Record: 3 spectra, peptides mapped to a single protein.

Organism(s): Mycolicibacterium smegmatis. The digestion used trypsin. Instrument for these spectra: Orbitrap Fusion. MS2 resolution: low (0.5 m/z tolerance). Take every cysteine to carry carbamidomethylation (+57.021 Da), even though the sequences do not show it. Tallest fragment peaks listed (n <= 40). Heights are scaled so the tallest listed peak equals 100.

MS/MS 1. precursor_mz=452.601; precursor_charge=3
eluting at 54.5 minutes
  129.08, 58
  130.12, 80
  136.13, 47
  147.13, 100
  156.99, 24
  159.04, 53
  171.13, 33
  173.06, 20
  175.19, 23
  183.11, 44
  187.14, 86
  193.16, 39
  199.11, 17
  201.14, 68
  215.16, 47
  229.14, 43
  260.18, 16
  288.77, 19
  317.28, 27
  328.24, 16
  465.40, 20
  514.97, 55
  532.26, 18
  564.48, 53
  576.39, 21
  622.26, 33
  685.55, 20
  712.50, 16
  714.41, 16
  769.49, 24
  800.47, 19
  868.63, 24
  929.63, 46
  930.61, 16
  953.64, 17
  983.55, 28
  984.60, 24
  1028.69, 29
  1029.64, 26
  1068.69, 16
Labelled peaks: {"129.08": "y1-H2O", "147.13": "y1", "201.14": "a2", "229.14": "b2", "260.18": "y2", "317.28": "y3", "328.24": "b3", "465.40": "y8++", "514.97": "y9++", "564.48": "y10++", "622.26": "y11++", "685.55": "y6", "800.47": "y7", "929.63": "y8", "930.61": "y8 isotope", "1028.69": "y9"}
Top hit: LDVVEDRLVGIK
Confidence: confident, 99%
Alternatives: none in contention

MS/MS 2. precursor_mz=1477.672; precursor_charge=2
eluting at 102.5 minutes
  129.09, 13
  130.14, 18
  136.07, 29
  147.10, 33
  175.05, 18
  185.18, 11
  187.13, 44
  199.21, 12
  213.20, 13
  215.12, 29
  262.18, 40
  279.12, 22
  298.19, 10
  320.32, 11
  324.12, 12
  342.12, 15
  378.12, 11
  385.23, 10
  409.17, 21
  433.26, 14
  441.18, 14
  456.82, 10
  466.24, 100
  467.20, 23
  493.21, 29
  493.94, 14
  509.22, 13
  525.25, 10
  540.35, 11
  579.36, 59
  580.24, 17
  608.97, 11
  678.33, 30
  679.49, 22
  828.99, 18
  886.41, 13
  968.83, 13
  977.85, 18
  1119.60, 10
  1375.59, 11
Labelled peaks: {"129.09": "y1-H2O", "130.14": "y1-NH3", "136.07": "imm(Y)", "147.10": "y1", "187.13": "a2", "215.12": "b2", "262.18": "y2", "378.12": "b3", "409.17": "y3", "466.24": "y4", "467.20": "y4 isotope", "493.21": "b4", "579.36": "y5", "580.24": "y5 isotope", "678.33": "y6", "828.99": "y14++", "886.41": "b7", "977.85": "y17++"}
Top hit: DVYDYTEDPTVHWNTPDEVVIGFDK
Confidence: confident, 99%
Alternatives: none in contention

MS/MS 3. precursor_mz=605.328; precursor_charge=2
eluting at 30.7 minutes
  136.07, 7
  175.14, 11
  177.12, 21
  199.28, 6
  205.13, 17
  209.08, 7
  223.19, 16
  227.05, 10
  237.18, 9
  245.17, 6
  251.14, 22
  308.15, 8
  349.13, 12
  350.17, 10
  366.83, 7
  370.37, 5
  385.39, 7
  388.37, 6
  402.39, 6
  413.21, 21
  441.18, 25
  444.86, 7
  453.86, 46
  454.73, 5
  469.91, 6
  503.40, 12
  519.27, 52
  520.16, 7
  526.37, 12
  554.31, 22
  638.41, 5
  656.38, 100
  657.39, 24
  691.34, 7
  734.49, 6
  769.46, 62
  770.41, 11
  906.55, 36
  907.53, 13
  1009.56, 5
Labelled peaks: {"175.14": "y1", "177.12": "a2", "205.13": "b2", "245.17": "y2-NH3", "251.14": "y5-H2O++", "349.13": "y3", "385.39": "y7++", "413.21": "a4", "441.18": "b4", "444.86": "y8-H2O++", "453.86": "y8++", "503.40": "y9++", "519.27": "y5", "520.16": "y5 isotope", "526.37": "a5", "554.31": "b5", "638.41": "y6-H2O", "656.38": "y6", "657.39": "y6 isotope", "691.34": "b6", "769.46": "y7", "770.41": "y7 isotope", "906.55": "y8", "907.53": "y8 isotope"}
Top hit: GFVHLHGLSSR
Confidence: confident, 99%
Alternatives: none in contention

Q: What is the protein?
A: Argininosuccinate synthase (argG, A0QYS6).

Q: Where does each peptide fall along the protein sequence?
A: DVYDYTEDPTVHWNTPDEVVIGFDK (200-224), LDVVEDRLVGIK (256-267), GFVHLHGLSSR (380-390).

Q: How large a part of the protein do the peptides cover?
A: Coverage by residue: 48 of 399 (12%).